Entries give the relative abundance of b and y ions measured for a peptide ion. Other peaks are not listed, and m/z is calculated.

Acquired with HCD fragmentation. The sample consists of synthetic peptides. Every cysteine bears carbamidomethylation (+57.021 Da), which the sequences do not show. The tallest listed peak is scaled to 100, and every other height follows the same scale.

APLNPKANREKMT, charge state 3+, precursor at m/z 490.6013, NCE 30
120.066	24	y1
169.097	30	b2
251.106	9	y2
282.181	7	b3
379.201	4	y3
396.224	11	b4
489.263	11	y8^2+
537.790	100	y9^2+
594.811	78	y10^2+
610.349	13	b11^2+
651.353	85	y11^2+
675.869	13	b12^2+
699.880	57	y12^2+
778.388	4	y6
849.425	15	y7
977.520	4	y8
1074.572	11	y9

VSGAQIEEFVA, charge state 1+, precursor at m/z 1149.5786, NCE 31
187.108	7	b2
189.123	4	y2
244.129	13	b3
315.166	39	b4
443.225	100	b5
556.309	64	b6
685.352	36	b7
814.394	53	b8
961.463	43	b9
1060.531	5	b10

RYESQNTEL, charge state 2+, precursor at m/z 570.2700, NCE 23
132.102	27	y1
261.145	20	y2
320.172	4	b2
362.192	10	y3
389.678	14	b6^2+
440.201	69	b7^2+
449.214	21	b3
476.235	4	y4
504.723	22	b8^2+
536.246	10	b4
664.305	44	b5
691.326	4	y6
778.348	59	b6
879.396	100	b7
1008.438	78	b8

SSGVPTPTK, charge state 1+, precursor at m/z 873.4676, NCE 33
147.113	6	y1
232.093	7	b3
248.160	8	y2
331.161	12	b4
345.213	100	y3
446.261	9	y4
529.262	4	b6
543.314	75	y5
642.382	2	y6
699.404	4	y7
786.436	2	y8

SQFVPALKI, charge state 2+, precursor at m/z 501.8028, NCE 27
132.102	3	y1
216.098	85	b2
260.197	17	y2
271.189	2	y5^2+
363.166	42	b3
373.281	6	y3
444.318	2	y4
462.235	8	b4
541.371	100	y5
630.325	2	b6
640.439	23	y6
743.409	3	b7
787.508	76	y7

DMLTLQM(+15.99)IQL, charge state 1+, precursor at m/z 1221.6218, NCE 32
247.075	89	b2
260.160	26	y2
360.159	64	b3
461.206	100	b4
574.291	30	b5
702.349	32	b6
849.384	62	b7

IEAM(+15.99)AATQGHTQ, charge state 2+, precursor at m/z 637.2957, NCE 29
147.076	11	y1
243.134	100	b2
248.124	12	y2
314.171	50	b3
385.183	13	y3
442.204	31	y4
461.206	19	b4
480.714	17	y9^2+
513.737	2	b10^2+
516.232	38	y10^2+
532.244	13	b5
564.261	4	b11^2+
570.263	23	y5
580.754	4	y11^2+
603.281	7	b6
671.311	64	y6
704.328	2	b7
742.348	59	y7
813.385	87	y8
832.387	2	b8
960.420	27	y9
1026.467	2	b10
1031.458	59	y10
1160.500	12	y11

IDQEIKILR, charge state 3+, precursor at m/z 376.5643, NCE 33
175.119	88	y1
229.118	5	b2
265.195	5	y4^2+
288.203	41	y2
321.737	7	y5^2+
386.258	3	y6^2+
401.287	76	y3
450.287	8	y7^2+
486.219	4	b4
507.801	33	y8^2+
529.382	100	y4
642.466	78	y5
727.398	5	b6
771.509	83	y6

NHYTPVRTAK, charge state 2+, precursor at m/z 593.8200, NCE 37
147.113	10	y1
218.150	1	y2
252.109	100	b2
319.198	3	y3
415.172	20	b3
475.299	4	y4
516.220	4	b4
536.799	8	y9^2+
574.367	2	y5
671.420	54	y6
772.468	64	y7
935.531	88	y8

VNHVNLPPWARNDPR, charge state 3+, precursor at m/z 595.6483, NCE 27
175.119	4	y1
214.119	5	b2
272.172	100	y2
351.178	11	b3
450.246	6	b4
564.289	5	b5
668.349	7	y11^2+
677.373	11	b6
717.884	5	y12^2+
757.387	56	b13^2+
786.413	11	y13^2+

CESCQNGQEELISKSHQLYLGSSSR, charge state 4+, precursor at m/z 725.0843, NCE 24
290.081	67	b2
493.237	50	y5
606.321	50	y6
645.337	50	y17^3+
665.202	17	b5
707.031	17	y19^3+
710.318	33	b18^3+
769.384	50	y7
781.918	50	y14^2+
838.460	33	y15^2+
841.075	17	y22^3+
870.086	100	y23^3+
882.468	33	y8
902.981	33	y16^2+
967.503	50	y17^2+

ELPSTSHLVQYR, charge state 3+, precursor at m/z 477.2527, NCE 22
243.134	7	b2
451.746	3	y7^2+
466.241	3	y3
502.270	5	y8^2+
545.786	13	y9^2+
565.309	3	y4
594.312	100	y10^2+
678.393	1	y5

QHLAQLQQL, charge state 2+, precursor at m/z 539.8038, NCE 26
132.102	14	y1
260.160	65	y2
266.125	14	b2
289.656	10	b5^2+
346.198	30	b6^2+
379.209	16	b3
388.219	13	y3
410.227	50	b7^2+
450.246	19	b4
474.257	25	b8^2+
501.303	4	y4
578.305	79	b5
629.362	3	y5
691.389	98	b6
819.447	100	b7
947.506	13	b8

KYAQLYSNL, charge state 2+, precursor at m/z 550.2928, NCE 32
132.102	33	y1
246.145	28	y2
292.166	7	b2
302.676	2	b5^2+
333.177	13	y3
363.203	8	b3
384.208	2	b6^2+
427.724	5	b7^2+
491.261	29	b4
496.240	6	y4
604.345	100	b5
609.324	2	y5
767.409	38	b6
854.441	18	b7
968.484	20	b8